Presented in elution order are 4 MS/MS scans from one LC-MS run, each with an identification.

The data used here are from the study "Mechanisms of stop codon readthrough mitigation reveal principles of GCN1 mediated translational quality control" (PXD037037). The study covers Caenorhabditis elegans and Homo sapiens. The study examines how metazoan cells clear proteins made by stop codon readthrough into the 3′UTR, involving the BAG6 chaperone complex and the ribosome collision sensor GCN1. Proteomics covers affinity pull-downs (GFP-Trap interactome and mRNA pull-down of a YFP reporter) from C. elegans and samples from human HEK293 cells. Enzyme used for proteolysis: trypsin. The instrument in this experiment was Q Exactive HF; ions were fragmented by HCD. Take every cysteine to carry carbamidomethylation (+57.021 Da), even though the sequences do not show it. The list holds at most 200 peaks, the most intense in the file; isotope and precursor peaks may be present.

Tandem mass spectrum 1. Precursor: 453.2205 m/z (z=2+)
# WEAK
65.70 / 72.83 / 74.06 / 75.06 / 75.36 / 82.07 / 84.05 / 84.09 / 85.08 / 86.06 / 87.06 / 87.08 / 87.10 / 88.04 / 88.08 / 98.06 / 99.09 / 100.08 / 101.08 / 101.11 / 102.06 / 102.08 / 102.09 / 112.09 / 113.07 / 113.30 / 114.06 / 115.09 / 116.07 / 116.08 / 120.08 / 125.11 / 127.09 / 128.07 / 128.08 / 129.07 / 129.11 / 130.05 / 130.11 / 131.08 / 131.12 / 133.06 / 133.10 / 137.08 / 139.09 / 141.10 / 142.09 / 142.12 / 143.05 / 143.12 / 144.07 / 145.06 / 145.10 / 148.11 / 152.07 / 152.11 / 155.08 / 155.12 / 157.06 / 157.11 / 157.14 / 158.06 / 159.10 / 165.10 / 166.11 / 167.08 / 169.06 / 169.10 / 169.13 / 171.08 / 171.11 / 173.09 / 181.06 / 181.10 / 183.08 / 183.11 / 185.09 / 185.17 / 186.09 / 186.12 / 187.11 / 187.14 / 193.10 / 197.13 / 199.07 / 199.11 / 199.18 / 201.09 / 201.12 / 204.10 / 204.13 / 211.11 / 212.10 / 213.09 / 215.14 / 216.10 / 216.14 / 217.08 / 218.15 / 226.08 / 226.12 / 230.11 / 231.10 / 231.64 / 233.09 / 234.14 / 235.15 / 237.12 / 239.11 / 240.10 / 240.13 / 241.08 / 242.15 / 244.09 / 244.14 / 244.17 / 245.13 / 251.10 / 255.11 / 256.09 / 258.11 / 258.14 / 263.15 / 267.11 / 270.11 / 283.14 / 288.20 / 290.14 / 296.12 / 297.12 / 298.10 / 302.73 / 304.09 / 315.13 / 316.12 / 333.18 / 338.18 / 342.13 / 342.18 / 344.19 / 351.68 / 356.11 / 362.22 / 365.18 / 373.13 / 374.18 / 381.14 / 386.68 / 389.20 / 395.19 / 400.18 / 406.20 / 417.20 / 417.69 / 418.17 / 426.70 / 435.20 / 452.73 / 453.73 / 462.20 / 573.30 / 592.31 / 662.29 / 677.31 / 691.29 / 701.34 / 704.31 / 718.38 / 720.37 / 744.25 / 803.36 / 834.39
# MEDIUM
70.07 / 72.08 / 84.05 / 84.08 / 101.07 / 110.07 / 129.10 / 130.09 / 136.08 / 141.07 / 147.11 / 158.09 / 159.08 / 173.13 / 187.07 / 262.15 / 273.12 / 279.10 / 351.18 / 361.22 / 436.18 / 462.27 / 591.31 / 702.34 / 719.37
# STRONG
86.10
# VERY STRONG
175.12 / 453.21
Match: ADQETVSR
P(correct): 99%
Could also be: n/a
Monoisotopic mass: 904.4250 Da
Backbone bonds with an ion: 7 of 7
Precursor neutral mass: 904.426 Da
Order not shown by the fragments: none
Annotation:
ion	m/z
V immonium	72.08
T immonium	74.06
E-H2O immonium	84.05
D immonium	88.04
Q immonium	101.07
E immonium	102.06
R-NH3 immonium	112.09
R immonium	129.11
y(1)-H2O+	157.11
y(1)-NH3+	158.09
a(2)+	159.08
b(2)-H2O+	169.06
y(1)+	175.12
b(2)+	187.07
y(4)++	231.64
y(2)-NH3+	245.13
y(2)+	262.15
y(2)+ 13C	263.15
b(3)-H2O+	297.12
b(3)-NH3+	298.10
b(3)+	315.13
y(3)-NH3+	344.19
y(6)-H2O++	351.18
y(6)-H2O++ 13C	351.68
y(3)+	361.22
internal DQE	373.13
y(4)+	462.27
y(5)-H2O+	573.30
y(5)+	591.31
y(5)+ 13C	592.31
y(6)-NH3+	702.34
y(6)+	719.37
y(6)+ 13C	720.37
y(7)+	834.39

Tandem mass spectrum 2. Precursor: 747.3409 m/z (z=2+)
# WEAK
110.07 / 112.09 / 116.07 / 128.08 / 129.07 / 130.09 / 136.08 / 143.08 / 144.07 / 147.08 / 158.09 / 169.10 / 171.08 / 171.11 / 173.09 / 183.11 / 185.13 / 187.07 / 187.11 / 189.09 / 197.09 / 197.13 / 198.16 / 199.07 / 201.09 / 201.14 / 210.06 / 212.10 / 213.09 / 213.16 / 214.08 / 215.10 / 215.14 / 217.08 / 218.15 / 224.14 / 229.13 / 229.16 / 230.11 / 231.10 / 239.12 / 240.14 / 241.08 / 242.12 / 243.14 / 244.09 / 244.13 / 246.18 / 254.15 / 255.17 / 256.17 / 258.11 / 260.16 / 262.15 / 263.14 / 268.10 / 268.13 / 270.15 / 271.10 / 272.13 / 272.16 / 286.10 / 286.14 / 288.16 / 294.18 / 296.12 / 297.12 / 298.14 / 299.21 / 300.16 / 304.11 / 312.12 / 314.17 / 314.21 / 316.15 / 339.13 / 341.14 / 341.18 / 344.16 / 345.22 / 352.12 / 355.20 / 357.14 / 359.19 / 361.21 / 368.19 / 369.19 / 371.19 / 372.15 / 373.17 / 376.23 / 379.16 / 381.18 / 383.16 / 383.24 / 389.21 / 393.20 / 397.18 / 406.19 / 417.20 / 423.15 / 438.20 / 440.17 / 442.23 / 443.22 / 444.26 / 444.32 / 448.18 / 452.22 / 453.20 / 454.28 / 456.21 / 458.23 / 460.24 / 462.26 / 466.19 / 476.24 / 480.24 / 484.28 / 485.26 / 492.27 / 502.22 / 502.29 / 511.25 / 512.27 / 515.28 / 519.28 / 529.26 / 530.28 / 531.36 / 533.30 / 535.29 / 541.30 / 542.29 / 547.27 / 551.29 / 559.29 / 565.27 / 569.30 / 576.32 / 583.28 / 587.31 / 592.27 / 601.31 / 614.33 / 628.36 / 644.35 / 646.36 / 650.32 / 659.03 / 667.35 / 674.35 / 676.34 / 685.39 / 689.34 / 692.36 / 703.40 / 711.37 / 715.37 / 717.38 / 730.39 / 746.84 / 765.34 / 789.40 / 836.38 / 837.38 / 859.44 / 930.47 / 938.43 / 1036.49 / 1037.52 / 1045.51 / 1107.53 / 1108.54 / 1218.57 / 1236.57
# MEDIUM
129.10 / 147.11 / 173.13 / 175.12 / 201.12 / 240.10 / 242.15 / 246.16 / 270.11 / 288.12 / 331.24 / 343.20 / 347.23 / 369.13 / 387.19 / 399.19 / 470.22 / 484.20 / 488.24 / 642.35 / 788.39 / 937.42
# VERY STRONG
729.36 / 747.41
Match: EQEAVTADDTATSR
P(correct): 99%
Could also be: n/a
Monoisotopic mass: 1492.6641 Da
Backbone bonds with an ion: 10 of 13
Precursor neutral mass: 1492.667 Da
Order not shown by the fragments: E1-Q2, T10-T12
Annotation:
ion	m/z
R-NH3 immonium	112.09
y(1)-NH3+	158.09
y(1)+	175.12
a(2)+	230.11
b(2)-H2O+	240.10
b(2)-NH3+	241.08
b(2)+	258.11
y(2)+	262.15
b(4)-H2O+	440.17
y(5)+	535.29
y(6)+	650.32
y(7)+	765.34
y(8)+	836.38
y(8)+ 13C	837.38
y(9)+	937.42
y(9)+ 13C	938.43
y(10)+	1036.49
y(11)+	1107.53
y(11)+ 13C	1108.54
y(12)-H2O+	1218.57
y(12)+	1236.57

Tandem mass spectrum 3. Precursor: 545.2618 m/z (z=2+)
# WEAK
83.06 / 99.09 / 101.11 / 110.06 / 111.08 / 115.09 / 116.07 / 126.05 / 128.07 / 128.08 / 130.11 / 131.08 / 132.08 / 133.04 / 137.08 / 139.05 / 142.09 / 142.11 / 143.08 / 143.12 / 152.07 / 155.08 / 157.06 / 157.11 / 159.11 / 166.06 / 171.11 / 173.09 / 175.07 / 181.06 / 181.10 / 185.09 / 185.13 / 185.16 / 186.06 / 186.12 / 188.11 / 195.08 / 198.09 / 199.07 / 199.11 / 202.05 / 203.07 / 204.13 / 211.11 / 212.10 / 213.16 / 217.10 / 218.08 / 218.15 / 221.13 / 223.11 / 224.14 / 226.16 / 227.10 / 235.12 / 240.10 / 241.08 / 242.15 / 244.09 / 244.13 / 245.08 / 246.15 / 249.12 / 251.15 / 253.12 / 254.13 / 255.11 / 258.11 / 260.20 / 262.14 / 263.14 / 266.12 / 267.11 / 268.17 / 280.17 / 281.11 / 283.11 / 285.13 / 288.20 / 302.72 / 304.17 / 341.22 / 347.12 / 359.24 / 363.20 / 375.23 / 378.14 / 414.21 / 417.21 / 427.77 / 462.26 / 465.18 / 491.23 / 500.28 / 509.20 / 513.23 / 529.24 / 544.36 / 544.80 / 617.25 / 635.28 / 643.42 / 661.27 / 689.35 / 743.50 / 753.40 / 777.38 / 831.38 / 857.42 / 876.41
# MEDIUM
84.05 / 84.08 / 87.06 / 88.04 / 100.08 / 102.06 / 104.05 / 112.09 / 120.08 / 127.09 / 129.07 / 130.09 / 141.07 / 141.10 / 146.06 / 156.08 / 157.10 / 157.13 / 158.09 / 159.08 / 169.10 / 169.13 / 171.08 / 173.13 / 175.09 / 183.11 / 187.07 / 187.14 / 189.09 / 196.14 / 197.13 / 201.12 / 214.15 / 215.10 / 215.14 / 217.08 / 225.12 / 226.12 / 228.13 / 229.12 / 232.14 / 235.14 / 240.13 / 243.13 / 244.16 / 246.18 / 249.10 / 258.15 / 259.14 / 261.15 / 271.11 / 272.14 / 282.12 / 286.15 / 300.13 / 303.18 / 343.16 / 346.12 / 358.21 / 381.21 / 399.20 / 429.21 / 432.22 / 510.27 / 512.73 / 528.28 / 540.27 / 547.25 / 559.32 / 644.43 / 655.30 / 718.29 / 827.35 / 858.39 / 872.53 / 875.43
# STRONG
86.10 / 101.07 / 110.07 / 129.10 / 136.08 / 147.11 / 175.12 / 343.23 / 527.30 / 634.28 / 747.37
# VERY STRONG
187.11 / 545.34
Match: DVQISDEQR
P(correct): 99%
Could also be: n/a
Monoisotopic mass: 1088.5098 Da
Backbone bonds with an ion: 7 of 8
Precursor neutral mass: 1088.509 Da
Order not shown by the fragments: D1-V2
Annotation:
ion	m/z
E-H2O immonium	84.05
L/I immonium	86.10
a(1)+	88.04
Q immonium	101.07
E immonium	102.06
R-NH3 immonium	112.09
y(1)-H2O+	157.11
y(1)-NH3+	158.09
y(1)+	175.12
a(2)+	187.11
a(2)+ 13C	188.11
b(2)+	215.10
y(2)-NH3+	286.15
y(2)+	303.18
internal VQI	341.22
b(3)+	343.16
y(3)-H2O+	414.21
y(7)-H2O++	429.21
y(3)+	432.22
y(4)-H2O+	529.24
y(4)+	547.25
y(5)-NH3+	617.25
y(5)+	634.28
y(6)+	747.37
y(7)-H2O+	857.42
y(7)-NH3+	858.39
y(7)+	875.43
Another precursor seems to contribute: GVAMNPVEHPHGGGNHQHIGHPSTVR, charge 5, m/z 545.27; its peaks: b(2)+ 157.10, b(3)+ 228.13, y(3)+ 375.23, y(5)+ 559.32, y(7)+ 753.40

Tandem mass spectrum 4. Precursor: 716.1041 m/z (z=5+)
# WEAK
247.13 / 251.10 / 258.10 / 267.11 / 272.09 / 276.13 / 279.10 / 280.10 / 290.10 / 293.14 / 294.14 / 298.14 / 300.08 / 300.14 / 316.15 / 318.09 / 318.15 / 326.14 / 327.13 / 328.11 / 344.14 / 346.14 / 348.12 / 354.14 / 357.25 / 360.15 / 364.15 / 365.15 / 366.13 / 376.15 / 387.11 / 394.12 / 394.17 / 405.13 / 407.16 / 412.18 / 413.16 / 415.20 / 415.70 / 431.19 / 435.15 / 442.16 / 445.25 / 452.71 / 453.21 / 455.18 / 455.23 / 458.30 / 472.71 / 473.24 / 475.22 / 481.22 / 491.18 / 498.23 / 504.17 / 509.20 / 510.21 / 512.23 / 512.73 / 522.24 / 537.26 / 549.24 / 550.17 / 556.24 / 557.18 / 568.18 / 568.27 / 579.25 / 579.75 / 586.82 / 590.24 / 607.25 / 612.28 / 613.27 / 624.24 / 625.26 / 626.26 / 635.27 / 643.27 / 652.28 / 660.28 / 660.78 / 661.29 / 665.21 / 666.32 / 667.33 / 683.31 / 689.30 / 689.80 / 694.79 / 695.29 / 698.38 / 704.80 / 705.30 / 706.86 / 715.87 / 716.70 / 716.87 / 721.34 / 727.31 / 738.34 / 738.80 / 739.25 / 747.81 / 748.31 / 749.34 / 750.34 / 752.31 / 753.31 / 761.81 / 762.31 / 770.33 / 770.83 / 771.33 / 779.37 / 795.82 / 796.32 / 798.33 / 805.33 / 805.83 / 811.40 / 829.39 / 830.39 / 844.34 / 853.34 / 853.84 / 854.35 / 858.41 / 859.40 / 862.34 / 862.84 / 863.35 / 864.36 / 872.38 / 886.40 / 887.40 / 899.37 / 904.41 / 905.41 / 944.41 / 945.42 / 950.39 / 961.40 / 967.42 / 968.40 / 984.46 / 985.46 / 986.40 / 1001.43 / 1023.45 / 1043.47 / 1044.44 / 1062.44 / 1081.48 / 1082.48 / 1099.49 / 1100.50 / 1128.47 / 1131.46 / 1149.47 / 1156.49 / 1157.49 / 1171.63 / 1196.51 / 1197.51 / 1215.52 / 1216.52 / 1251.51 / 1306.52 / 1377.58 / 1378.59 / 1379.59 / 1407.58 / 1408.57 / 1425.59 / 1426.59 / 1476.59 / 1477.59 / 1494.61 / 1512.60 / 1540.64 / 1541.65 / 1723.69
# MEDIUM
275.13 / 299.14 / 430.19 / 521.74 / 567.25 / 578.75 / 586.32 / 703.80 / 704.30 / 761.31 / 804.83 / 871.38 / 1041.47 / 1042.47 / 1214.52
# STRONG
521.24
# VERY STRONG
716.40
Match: EAYYDDLTSHETSLDLDSDSYDPDYVHHHH
P(correct): 90%
Could also be: n/a
Monoisotopic mass: 3575.4662 Da
Backbone bonds with an ion: 16 of 29
Precursor neutral mass: 3575.484 Da
Order not shown by the fragments: E1-Y3, Y4-T12, L14-L16
Annotation:
ion	m/z
internal SY	251.10
internal HE	267.11
internal SDS-H2O	272.09
y(2)-H2O+	275.13
y(2)-H2O+ 13C	276.13
internal YD	279.10
internal YD 13C	280.10
internal SDS	290.10
y(2)+	293.14
y(2)+ 13C	294.14
internal SLD-H2O	298.14
internal YY-CO	299.14
internal DSD-H2O	300.08
internal YY-CO 13C	300.14
internal SLD	316.15
internal DSD	318.09
internal TSH	326.14
internal YY	327.13
internal DPD	328.11
internal DDL	344.14
b(3)-H2O+	346.14
internal DSY-H2O	348.12
internal SHE	354.14
b(3)+	364.15
b(3)+ 13C	365.15
internal DSY	366.13
internal YDP	376.15
internal YDD	394.12
internal DSDS	405.13
y(3)-H2O+	412.18
y(6)++	415.20
y(6)++ 13C	415.70
y(3)+	430.19
internal YYD	442.16
y(7)++	472.71
internal PDYV	475.22
internal YDPD	491.18
b(4)-H2O+	509.20
b(4)-H2O+ 13C	510.21
y(8)-H2O++	512.23
y(8)-H2O++ 13C	512.73
y(8)++	521.24
y(8)++ 13C	521.74
y(8)++ 13C2	522.24
internal YVHH	537.26
y(4)-H2O+	549.24
y(4)+	567.25
y(9)++	578.75
y(9)++ 13C	579.25
y(9)++ 13C2	579.75
internal PDYVH	612.28
y(10)++	660.28
y(10)++ 13C	660.78
y(10)++ 13C2	661.29
y(5)+	666.32
y(5)+ 13C	667.33
y(11)-H2O++	694.79
y(11)++	703.80
y(11)++ 13C	704.30
y(11)++ 13C2	704.80
y(11)++ 13C3	705.30
b(6)-H2O+	739.25
b(13)-H2O++	747.81
b(13)-H2O++ 13C	748.31
internal PDYVHH	749.34
internal PDYVHH 13C	750.34
y(12)-H2O++	752.31
y(12)++	761.31
y(12)++ 13C	761.81
y(12)++ 13C2	762.31
y(13)-H2O++	795.82
y(13)-H2O++ 13C	796.32
y(13)++	804.83
y(13)++ 13C	805.33
y(13)++ 13C2	805.83
y(6)+	829.39
y(6)+ 13C	830.39
y(14)-H2O++	853.34
y(14)-H2O++ 13C	853.84
y(14)++	862.34
y(14)++ 13C	862.84
y(14)++ 13C2	863.35
y(7)+	944.41
y(7)+ 13C	945.42
y(8)-H2O+	1023.45
y(8)+	1041.47
y(8)+ 13C	1042.47
y(8)+ 13C2	1043.47
y(9)+	1156.49
y(9)+ 13C	1157.49
b(11)-H2O+	1306.52
b(12)-H2O+	1407.58
b(12)+	1425.59
b(12)+ 13C	1426.59
b(13)-H2O+	1494.61
b(13)+	1512.60